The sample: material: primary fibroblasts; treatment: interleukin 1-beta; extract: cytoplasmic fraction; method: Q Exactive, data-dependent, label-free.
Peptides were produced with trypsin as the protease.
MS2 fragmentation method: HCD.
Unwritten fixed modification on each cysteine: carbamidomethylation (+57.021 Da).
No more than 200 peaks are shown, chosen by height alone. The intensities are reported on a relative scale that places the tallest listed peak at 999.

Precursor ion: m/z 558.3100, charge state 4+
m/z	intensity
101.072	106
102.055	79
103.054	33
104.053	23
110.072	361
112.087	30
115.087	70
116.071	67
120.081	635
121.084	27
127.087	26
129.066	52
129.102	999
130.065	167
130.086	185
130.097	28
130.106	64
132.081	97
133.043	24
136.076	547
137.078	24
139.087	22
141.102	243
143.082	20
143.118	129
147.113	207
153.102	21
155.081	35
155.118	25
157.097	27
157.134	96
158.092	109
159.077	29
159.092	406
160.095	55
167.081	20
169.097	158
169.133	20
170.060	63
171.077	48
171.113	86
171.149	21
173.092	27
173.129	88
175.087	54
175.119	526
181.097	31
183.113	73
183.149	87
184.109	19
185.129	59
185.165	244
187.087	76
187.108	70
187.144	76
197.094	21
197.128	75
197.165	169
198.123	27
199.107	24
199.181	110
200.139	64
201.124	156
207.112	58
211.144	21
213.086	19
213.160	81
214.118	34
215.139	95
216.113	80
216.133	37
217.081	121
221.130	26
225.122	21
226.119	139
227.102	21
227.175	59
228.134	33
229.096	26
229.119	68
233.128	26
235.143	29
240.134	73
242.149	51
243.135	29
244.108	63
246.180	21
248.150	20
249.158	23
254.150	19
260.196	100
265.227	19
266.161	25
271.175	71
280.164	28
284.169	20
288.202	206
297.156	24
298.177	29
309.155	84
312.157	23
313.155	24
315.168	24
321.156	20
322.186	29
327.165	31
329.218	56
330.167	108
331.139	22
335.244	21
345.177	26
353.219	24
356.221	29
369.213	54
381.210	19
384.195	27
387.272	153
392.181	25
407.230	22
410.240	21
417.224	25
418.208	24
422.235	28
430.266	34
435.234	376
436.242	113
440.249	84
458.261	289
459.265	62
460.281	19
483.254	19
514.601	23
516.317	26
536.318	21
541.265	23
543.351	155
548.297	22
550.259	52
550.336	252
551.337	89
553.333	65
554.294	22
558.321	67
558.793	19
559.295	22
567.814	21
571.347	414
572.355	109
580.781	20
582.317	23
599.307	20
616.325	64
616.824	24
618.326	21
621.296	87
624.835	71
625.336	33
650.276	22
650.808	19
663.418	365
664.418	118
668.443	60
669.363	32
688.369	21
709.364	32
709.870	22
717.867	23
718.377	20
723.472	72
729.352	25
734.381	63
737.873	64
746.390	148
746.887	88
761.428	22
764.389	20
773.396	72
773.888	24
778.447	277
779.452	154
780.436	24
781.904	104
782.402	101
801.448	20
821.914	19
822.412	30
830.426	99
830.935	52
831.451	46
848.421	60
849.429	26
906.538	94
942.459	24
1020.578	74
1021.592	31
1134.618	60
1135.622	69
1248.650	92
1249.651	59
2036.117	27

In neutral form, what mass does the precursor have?
The m/z less the proton mass (1.00728), all multiplied by 4, is 2229.211 Da.

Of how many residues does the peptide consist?
Residues: 19.

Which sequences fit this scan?
KSELLPAGWNNNKDLYVLR
ID confidence: fairly high

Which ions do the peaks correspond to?
102.055 (E immonium), 112.087 (R-NH3 immonium), 136.076 (Y immonium), 137.078 (Y immonium M+1), 158.092 (y(1)-NH3), 159.092 (W immonium), 160.095 (W immonium M+1), 173.092 (b(3)^2), 175.119 (y(1)), 198.123 (b(2)-H2O), 199.107 (b(2)-NH3), 216.133 (b(2)), 226.119 (internal PAG), 271.175 (y(2)-NH3), 288.202 (y(2)), 312.157 (internal SEL-H2O), 327.165 (b(3)-H2O), 330.167 (internal SEL), 345.177 (b(3)), 381.210 (y(6)-NH3^2), 387.272 (y(3)), 392.181 (internal DLY), 430.266 (a(4)), 440.249 (b(4)-H2O), 458.261 (b(4)), 459.265 (b(4) M+1), 483.254 (b(9)-NH3^2), 543.351 (a(5)), 550.336 (y(4)), 551.337 (y(4) M+1), 553.333 (b(5)-H2O), 567.814 (y(9)^2), 571.347 (b(5)), 572.355 (b(5) M+1), 616.325 (y(10)-NH3^2), 616.824 (y(10)-NH3^2 M+1), 624.835 (y(10)^2), 625.336 (y(10)^2 M+1), 663.418 (y(5)), 664.418 (y(5) M+1), 709.364 (y(11)-NH3^2), 709.870 (y(11)-NH3^2 M+1), 717.867 (y(11)^2), 718.377 (b(13)-NH3^2), 737.873 (y(12)-NH3^2), 746.390 (y(12)^2), 746.887 (y(12)^2 M+1), 761.428 (y(6)-NH3), 773.396 (y(13)-NH3^2), 778.447 (y(6)), 779.452 (y(6) M+1), 781.904 (y(13)^2), 782.402 (y(13)^2 M+1), 821.914 (y(14)-NH3^2), 822.412 (y(14)-NH3^2 M+1), 830.426 (y(14)^2), 830.935 (y(14)^2 M+1), 906.538 (y(7)), 1020.578 (y(8)), 1134.618 (y(9)), 1135.622 (y(9) M+1), 1248.650 (y(10)), 1249.651 (y(10) M+1)

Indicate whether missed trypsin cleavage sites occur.
2 skipped, after K1 and K13.

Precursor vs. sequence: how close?
Theoretical m/z 558.3049; mass error +9.1 ppm.